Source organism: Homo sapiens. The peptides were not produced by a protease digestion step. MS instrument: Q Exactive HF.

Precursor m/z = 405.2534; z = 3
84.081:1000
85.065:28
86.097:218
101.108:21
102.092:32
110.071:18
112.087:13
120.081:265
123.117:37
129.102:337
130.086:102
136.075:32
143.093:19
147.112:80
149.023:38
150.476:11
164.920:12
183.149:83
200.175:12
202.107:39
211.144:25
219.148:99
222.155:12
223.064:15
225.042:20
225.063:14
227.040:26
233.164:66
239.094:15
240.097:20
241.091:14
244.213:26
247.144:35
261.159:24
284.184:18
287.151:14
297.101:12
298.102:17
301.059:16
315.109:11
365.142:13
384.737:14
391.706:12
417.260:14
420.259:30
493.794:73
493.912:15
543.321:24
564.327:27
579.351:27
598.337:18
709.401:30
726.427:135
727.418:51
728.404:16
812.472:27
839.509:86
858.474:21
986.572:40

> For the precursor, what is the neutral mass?
1212.738 Da [(m/z − 1.00728) × 3].

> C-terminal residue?
K (lysine).

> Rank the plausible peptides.
KVFIFRYLK
Match probability: 99%

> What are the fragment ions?
84.08 is immonium K-17, 129.10 is y1-18, 120.08 is immonium F, 86.10 is immonium L/I, 726.43 is y5, 130.09 is y1-17, 839.51 is y6, 147.11 is y1, 493.79 is y7^2+, 986.57 is y7, 136.08 is immonium Y, 709.40 is y5-17, 420.26 is y6^2+, 579.35 is y4, 564.33 is int FIFR, 211.14 is b2-17, 543.32 is y8^2+, 101.11 is a1, 417.26 is int IFR, 112.09 is immonium R-17, 200.18 is a2

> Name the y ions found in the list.
y1, y4, y5, y6, y7 and y8.